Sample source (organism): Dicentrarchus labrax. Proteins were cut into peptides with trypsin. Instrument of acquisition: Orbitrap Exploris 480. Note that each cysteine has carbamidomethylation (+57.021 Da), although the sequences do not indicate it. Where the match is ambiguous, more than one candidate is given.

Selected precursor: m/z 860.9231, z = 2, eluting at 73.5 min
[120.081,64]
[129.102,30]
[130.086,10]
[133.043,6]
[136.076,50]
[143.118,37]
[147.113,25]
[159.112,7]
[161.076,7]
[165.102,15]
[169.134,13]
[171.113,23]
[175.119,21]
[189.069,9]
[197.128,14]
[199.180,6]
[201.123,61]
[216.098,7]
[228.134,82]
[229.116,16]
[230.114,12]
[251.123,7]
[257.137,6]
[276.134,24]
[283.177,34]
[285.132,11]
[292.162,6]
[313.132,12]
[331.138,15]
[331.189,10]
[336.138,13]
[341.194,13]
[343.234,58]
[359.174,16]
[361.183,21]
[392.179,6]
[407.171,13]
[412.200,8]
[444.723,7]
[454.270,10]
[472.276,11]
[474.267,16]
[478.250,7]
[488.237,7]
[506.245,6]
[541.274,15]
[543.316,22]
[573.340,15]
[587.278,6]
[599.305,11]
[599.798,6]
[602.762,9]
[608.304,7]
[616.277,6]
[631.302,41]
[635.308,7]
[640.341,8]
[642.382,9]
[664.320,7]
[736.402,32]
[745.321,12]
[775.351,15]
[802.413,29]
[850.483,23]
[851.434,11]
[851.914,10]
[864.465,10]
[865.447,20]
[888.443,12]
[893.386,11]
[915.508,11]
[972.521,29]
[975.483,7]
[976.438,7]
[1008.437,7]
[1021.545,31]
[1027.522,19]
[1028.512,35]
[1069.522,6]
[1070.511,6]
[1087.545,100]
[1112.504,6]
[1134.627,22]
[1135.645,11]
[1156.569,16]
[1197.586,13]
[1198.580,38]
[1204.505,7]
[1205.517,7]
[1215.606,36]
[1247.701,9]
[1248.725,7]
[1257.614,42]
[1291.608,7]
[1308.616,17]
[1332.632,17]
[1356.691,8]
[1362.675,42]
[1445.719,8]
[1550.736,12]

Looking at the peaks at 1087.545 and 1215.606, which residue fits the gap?
The residue mass of glutamine (Q) is 128.059, which matches the gap of 128.061.

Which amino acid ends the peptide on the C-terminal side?
K = lysine.

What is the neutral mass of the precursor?
1719.832 Da, the result of (m/z minus 1.00728) times 2.

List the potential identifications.
AVGMFQN(+0.98)GICVAEPVK
Confidence: 0.99

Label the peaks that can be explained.
1087.545	y(10)
228.134	b(3)
120.081	imm(F)
343.234	y(3)
1362.675	y(12)
1198.580	y(11)-NH3
143.118	a(2)
1215.606	y(11)
129.102	y(1)-H2O
802.413	y(7)
972.521	y(9)
147.113	y(1)
276.134	internal FQ
171.113	b(2)
543.316	y(5)
359.174	b(4)
197.128	internal PV
169.134	internal PV-CO
1197.586	y(11)-H2O
336.138	internal GMF
1550.736	y(14)
472.276	y(4)
599.305	y(11)-H2O++
454.270	y(4)-H2O
851.914	prec-H2O++
130.086	y(1)-NH3
642.382	y(6)
189.069	internal GM
608.304	y(11)++
488.237	b(5)-H2O
161.076	internal GM-CO
478.250	y(9)-NH3++
506.245	b(5)
599.798	y(11)-NH3++
1070.511	y(10)-NH3
133.043	imm(C(cam))